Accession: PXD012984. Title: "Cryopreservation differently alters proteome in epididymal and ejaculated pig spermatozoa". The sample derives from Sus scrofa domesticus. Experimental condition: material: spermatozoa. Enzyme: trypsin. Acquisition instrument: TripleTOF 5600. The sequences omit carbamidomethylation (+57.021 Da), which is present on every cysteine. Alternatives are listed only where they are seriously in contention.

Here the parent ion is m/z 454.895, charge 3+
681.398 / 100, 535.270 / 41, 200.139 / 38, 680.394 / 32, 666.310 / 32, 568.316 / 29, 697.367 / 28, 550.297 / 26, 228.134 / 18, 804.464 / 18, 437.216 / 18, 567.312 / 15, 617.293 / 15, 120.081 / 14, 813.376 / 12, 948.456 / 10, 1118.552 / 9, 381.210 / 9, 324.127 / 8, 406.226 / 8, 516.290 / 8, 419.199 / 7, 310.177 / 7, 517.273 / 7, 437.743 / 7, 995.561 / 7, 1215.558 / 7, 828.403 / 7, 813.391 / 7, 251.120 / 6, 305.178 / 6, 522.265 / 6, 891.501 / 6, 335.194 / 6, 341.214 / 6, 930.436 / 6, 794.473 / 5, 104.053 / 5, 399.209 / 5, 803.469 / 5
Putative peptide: EHGLIFMETSAK [99%]
Formula: C60H95N15O19S
Calculated mass: 1361.6649 Da
Backbone bonds with an ion: 7 of 11
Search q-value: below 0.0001
Precursor neutral mass: 1361.663 Da
Peak labels: y5 = 535.270 | y2-18 = 200.139 | y6 = 666.310 | b6 = 697.367 | b5 = 550.297 | b4 = 437.216 | F immonium = 120.081 | y7 = 813.376 | b3 = 324.127 | y4 = 406.226 | b4-18 = 419.199 | b7 = 828.403 | y3 = 305.178 | M immonium = 104.053